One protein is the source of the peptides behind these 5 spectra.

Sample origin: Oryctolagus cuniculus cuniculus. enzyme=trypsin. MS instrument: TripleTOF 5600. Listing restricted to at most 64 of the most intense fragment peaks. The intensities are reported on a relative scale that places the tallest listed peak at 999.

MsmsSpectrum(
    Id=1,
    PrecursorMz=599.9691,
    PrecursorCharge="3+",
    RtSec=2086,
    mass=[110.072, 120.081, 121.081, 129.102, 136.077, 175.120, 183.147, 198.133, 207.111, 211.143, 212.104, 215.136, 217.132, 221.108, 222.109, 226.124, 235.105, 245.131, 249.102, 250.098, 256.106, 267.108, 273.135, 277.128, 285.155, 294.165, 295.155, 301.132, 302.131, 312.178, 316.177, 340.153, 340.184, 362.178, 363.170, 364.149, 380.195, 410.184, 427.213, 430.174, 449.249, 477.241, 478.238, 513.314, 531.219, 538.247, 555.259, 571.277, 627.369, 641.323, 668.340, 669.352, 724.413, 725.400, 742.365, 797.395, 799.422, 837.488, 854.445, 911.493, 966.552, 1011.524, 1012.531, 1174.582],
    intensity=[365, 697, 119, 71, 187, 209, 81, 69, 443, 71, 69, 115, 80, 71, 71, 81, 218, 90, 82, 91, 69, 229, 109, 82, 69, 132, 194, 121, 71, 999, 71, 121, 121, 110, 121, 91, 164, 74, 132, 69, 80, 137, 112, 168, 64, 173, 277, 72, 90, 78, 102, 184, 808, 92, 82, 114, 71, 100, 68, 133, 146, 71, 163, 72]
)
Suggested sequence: FPLEHYTLELQDHR
Est. probability: 99%
Fragment annotation:
* 110.072 = H immonium
* 120.081 = F immonium
* 136.077 = Y immonium
* 175.120 = y_1
* 217.132 = a_2
* 245.131 = b_2
* 295.155 = y_2-NH3
* 312.178 = y_2
* 380.195 = int LEH
* 410.184 = y_3-NH3
* 427.213 = y_3
* 430.174 = int EHY
* 531.219 = int EHYT
* 538.247 = y_4-NH3
* 555.259 = y_4
* 668.340 = y_5
* 797.395 = y_6
* 1011.524 = y_8
* 1174.582 = y_9

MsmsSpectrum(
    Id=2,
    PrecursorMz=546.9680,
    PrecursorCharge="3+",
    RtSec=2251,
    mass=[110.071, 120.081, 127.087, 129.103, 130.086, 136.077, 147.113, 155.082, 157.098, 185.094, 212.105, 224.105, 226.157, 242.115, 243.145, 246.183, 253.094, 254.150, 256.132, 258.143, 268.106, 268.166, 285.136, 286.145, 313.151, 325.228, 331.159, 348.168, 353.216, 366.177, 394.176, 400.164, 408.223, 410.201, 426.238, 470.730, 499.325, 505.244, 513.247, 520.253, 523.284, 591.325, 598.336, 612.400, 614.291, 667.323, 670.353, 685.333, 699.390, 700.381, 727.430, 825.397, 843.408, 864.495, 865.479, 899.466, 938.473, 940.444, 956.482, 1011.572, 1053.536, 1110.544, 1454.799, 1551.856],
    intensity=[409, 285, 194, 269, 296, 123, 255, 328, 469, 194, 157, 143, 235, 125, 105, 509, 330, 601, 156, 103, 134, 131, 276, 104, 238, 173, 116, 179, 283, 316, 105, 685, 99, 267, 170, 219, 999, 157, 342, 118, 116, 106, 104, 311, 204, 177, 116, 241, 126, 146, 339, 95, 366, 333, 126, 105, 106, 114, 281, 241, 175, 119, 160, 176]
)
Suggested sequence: SPGTATIFHDIPGVVK
Est. probability: 99%
Fragment annotation:
* 110.071 = H immonium
* 120.081 = F immonium
* 129.103 = y_1-H2O
* 130.086 = y_1-NH3
* 147.113 = y_1
* 157.098 = a_2
* 185.094 = b_2
* 224.105 = b_3-H2O
* 242.115 = b_3
* 246.183 = y_2
* 254.150 = int PGV
* 256.132 = int PGT
* 268.166 = int IPG
* 331.159 = int GTAT
* 353.216 = int PGVV
* 366.177 = int HDI
* 400.164 = int FHD
* 499.325 = y_5
* 505.244 = b_10-H2O++
* 513.247 = int IFHD
* 612.400 = y_6
* 699.390 = y_13++
* 727.430 = y_7
* 864.495 = y_8
* 1011.572 = y_9
* 1454.799 = y_14
* 1551.856 = y_15

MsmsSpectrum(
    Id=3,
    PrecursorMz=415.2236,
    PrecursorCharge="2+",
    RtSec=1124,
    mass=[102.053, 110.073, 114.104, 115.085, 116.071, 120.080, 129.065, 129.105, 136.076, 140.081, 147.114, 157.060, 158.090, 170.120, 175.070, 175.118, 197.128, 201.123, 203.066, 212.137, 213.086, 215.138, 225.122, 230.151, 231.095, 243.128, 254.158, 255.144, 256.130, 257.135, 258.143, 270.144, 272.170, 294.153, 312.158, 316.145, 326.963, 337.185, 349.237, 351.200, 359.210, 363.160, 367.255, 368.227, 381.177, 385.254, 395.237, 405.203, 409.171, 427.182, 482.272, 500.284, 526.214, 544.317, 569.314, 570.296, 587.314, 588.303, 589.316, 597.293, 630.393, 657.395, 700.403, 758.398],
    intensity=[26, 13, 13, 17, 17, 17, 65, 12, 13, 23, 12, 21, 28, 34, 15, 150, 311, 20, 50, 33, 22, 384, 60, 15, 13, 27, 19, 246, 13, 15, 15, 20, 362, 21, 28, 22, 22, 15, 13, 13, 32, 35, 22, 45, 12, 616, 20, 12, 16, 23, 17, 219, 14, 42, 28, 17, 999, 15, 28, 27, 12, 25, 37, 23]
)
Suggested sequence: EISDLPR
Est. probability: 99%
Fragment annotation:
* 158.090 = y_1-NH3
* 175.070 = int SD-CO
* 175.118 = y_1
* 201.123 = int IS
* 203.066 = int SD
* 215.138 = a_2
* 225.122 = b_2-H2O
* 255.144 = y_2-NH3
* 272.170 = y_2
* 312.158 = b_3-H2O
* 368.227 = y_3-NH3
* 385.254 = y_3
* 427.182 = b_4-H2O
* 482.272 = y_4-H2O
* 500.284 = y_4
* 569.314 = y_5-H2O
* 570.296 = y_5-NH3
* 587.314 = y_5
* 700.403 = y_6

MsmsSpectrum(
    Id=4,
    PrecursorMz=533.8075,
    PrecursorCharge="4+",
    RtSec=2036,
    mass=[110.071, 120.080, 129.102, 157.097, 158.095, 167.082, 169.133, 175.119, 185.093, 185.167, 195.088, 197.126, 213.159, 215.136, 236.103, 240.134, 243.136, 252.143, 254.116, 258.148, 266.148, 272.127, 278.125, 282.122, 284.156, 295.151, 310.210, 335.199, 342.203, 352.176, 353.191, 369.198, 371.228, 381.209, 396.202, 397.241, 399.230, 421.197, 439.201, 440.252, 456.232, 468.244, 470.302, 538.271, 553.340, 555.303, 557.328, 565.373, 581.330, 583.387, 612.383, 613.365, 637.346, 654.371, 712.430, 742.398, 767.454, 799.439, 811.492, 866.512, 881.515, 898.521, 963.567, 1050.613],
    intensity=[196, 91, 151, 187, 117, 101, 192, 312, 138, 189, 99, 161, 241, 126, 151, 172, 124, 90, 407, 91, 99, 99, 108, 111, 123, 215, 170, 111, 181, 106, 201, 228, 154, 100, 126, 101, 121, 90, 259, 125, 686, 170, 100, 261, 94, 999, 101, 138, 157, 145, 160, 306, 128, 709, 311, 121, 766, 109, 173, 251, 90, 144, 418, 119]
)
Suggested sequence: VLEKLEVSPSSPVLVVSGHR
Est. probability: 99%
Fragment annotation:
* 110.071 = H immonium
* 157.097 = int SP-CO
* 158.095 = y_1-NH3
* 167.082 = int SP-H2O
* 175.119 = y_1
* 185.093 = int SP
* 185.167 = a_2
* 195.088 = int GH
* 213.159 = b_2
* 243.136 = int LE
* 254.116 = int SPS-H2O
* 272.127 = int SPS
* 282.122 = int SGH
* 295.151 = y_2-NH3
* 342.203 = b_3
* 352.176 = y_3-NH3
* 369.198 = y_3
* 371.228 = int LEK
* 397.241 = b_7-H2O++
* 439.201 = y_4-NH3
* 456.232 = y_4
* 468.244 = int PSSPV
* 470.302 = b_4
* 538.271 = y_5-NH3
* 555.303 = y_5
* 565.373 = b_5-H2O
* 581.330 = int PSSPVL
* 583.387 = b_5
* 637.346 = y_6-NH3
* 654.371 = y_6
* 712.430 = b_6
* 767.454 = y_7
* 811.492 = b_7
* 866.512 = y_8
* 881.515 = b_8-NH3
* 898.521 = b_8
* 963.567 = y_9
* 1050.613 = y_10

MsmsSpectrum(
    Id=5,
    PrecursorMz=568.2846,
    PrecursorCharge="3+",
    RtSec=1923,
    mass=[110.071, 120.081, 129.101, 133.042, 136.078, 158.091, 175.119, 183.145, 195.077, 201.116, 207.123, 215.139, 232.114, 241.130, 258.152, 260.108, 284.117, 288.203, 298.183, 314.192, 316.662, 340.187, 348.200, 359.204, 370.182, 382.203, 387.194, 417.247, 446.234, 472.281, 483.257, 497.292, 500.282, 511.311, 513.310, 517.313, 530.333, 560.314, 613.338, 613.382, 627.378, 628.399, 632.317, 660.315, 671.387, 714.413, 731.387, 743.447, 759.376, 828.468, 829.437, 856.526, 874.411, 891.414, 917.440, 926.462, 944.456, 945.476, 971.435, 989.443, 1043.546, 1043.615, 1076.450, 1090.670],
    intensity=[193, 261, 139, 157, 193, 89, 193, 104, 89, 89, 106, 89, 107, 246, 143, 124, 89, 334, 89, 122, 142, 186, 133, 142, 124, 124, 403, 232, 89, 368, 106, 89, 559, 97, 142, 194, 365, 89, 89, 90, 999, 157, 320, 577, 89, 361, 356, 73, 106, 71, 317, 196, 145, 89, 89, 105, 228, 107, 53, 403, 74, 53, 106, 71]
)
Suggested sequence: TRELC[Carbamidomethyl]VDDSPLELR
Est. probability: 99%
Fragment annotation:
* 133.042 = C(cam) immonium
* 158.091 = y_1-NH3
* 175.119 = y_1
* 241.130 = b_2-NH3
* 258.152 = b_2
* 288.203 = y_2
* 314.192 = y_5++
* 340.187 = int PLE
* 359.204 = a_3
* 387.194 = b_3
* 417.247 = y_3
* 483.257 = b_4-NH3
* 500.282 = b_4
* 513.310 = y_4-NH3
* 530.333 = y_4
* 627.378 = y_5
* 632.317 = a_5
* 660.315 = b_5
* 714.413 = y_6
* 731.387 = a_6
* 759.376 = b_6
* 829.437 = y_7
* 874.411 = b_7
* 926.462 = y_8-H2O
* 944.456 = y_8
* 971.435 = b_8-H2O
* 989.443 = b_8
* 1043.546 = y_9
* 1076.450 = b_9

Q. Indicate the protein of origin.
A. Nucleoporin 210 like (NUP210L, G1T214).